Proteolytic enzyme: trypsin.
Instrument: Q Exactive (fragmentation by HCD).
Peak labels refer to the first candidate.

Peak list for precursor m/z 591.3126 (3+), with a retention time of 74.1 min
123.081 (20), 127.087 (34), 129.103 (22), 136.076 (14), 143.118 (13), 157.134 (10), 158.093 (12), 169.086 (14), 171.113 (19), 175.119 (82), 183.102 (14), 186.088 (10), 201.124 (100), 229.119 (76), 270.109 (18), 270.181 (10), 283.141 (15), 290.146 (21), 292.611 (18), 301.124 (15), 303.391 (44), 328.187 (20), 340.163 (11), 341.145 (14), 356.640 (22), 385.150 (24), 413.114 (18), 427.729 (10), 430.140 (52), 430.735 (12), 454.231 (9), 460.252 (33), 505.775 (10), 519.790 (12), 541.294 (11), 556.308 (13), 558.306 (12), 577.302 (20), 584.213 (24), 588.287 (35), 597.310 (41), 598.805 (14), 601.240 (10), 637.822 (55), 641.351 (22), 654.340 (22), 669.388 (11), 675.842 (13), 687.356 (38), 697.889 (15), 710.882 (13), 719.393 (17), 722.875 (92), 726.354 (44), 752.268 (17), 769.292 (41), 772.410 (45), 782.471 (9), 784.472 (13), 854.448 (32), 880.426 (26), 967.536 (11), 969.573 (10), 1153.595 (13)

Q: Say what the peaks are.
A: 175.119 y1 +R, 290.146 y2 +D, 430.735 y7 2+, 588.287 y10 2+ +GEE, 637.822 y11 2+ +V, 687.356 y12 2+ +V, 722.875 y13 2+ +A, 772.410 y14 2+ +V, 229.119 b2 +DL, 328.187 b3 +V, 158.093 y1-NH3, 201.124 a2, 270.181 internal VAV

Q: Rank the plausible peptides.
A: DLVAVVGEEALTERDR - 0.99